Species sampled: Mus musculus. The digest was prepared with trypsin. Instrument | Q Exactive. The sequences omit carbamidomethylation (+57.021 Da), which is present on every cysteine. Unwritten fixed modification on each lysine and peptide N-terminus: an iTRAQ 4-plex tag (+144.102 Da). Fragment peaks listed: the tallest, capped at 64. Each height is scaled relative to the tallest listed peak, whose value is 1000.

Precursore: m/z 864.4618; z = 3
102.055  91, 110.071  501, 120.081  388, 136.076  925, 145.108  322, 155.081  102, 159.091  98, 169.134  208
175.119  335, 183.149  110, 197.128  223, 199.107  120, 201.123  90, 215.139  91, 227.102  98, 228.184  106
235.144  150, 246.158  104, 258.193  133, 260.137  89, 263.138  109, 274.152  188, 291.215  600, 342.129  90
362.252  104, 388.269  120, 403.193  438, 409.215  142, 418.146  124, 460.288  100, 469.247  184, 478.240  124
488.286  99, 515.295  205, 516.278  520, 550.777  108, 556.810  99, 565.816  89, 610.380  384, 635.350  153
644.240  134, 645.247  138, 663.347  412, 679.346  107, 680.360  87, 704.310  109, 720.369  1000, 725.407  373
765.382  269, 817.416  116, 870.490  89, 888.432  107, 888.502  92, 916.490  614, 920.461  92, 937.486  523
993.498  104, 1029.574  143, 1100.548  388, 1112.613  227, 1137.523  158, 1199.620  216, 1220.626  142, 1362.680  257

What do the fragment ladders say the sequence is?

The 3+ precursor ion, m/z 864.4618, has neutral mass 2590.364 Da.

Series: y; read from: C-terminus; start: water plus a proton (19.018):
y1 175.119: +156.101 = R
y3 610.380: +435.261 = a gap consistent with K(+144.10) + Y
y4 725.407: +115.027 = D
y6 937.486: +212.079 = a gap consistent with D + P
y7 1100.548: +163.062 = Y
y8 1199.620: +99.072 = V
y9 1362.680: +163.060 = Y
Remainder from the last y ion to MH+: 1228.69 = an unread stretch

Take a proton (1.007) as the start and read the b series from the N-terminus:
b1 274.152: +273.145 = E with the terminal +144.10
b2 403.193: +129.041 = E
b3 516.278: +113.085 = L/I
b4 663.347: +147.069 = F
b5 720.369: +57.022 = G
b6 817.416: +97.047 = P
b7 916.490: +99.074 = V
b8 1029.574: +113.084 = L/I

b 1029.574 plus y 1362.680 differs from the neutral mass plus two protons by 200.12 = a gap consistent with L/I + S, or T + V

So far the sequence reads EELFGPVL<gap 200.12>YVY<gap 212.079>D<gap 435.261>R, with masses in place of the unread parts. Each L may be isoleucine.

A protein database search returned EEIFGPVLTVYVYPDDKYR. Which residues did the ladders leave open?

Gap 200.12 -> TV (200.116)
Gap 212.079 -> PD (212.080)
Gap 435.261 -> K(+144.10)Y (435.260)
Whole peptide: calculated 2590.356 Da, measured 2590.364.

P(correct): 99%
Assigned peaks: imm(E) at 102.055 | imm(F) at 120.081 | imm(Y) at 136.076 | cleaved tag at 145.108 | int GP at 155.081 | int PV-CO at 169.134 | y1 at 175.119 | int PV at 197.128 | int TV at 201.123 | int LT at 215.139 | int VY-CO at 235.144 | a1 at 246.158 | int VY at 263.138 | b1 at 274.152 | b2 at 403.193 | y6 2+ at 469.247 | a3 at 488.286 | b3 at 516.278 | y7 2+ at 550.777 | y3 at 610.380 | a4 at 635.350 | b4 at 663.347 | b5 at 720.369 | y4 at 725.407 | b6 at 817.416 | b7 at 916.490 | y6-NH3 at 920.461 | y6 at 937.486 | b8 at 1029.574 | y7 at 1100.548 | b9-H2O at 1112.613 | y8 at 1199.620 | y9 at 1362.680